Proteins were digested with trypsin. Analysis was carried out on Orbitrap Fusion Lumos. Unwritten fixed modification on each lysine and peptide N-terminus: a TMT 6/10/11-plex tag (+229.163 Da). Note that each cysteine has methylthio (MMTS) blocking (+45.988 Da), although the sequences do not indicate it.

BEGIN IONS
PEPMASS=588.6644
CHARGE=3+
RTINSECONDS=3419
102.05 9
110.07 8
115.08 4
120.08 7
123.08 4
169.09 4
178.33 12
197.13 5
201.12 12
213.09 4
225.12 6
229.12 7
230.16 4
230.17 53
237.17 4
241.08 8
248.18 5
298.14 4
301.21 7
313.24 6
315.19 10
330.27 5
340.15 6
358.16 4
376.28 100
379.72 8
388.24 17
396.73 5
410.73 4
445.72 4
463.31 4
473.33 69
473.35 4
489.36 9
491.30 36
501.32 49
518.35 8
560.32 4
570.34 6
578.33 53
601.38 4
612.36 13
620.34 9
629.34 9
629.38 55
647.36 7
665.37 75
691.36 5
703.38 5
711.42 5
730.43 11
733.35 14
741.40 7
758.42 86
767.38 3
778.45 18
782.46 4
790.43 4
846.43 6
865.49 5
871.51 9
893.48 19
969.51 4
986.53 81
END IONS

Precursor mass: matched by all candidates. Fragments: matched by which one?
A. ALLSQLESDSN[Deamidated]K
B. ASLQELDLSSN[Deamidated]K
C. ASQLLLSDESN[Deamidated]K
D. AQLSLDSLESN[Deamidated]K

Pick B, ASLQELDLSSN[Deamidated]K.

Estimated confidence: confident
Assigned peaks: 376.28 -> y1 +K, 491.30 -> y2 +N[Deamidated], 578.33 -> y3 +S, 665.37 -> y4 +S, 778.45 -> y5 +L, 893.48 -> y6 +D, 301.21 -> b1 +A, 388.24 -> b2 +S, 501.32 -> b3 +L, 629.38 -> b4 +Q, 758.42 -> b5 +E, 871.51 -> b6 +L, 986.53 -> b7 +D, 560.32 -> y3-H2O, 647.36 -> y4-H2O, 612.36 -> b4-NH3, 741.40 -> b5-NH3, 969.51 -> b7-NH3, 473.33 -> a3, 601.38 -> a4, 730.43 -> a5, 201.12 -> internal SL, 229.12 -> internal LD, 340.15 -> internal ELD-H2O, 358.16 -> internal ELD, 102.05 -> imm(E), 230.17 -> whole tag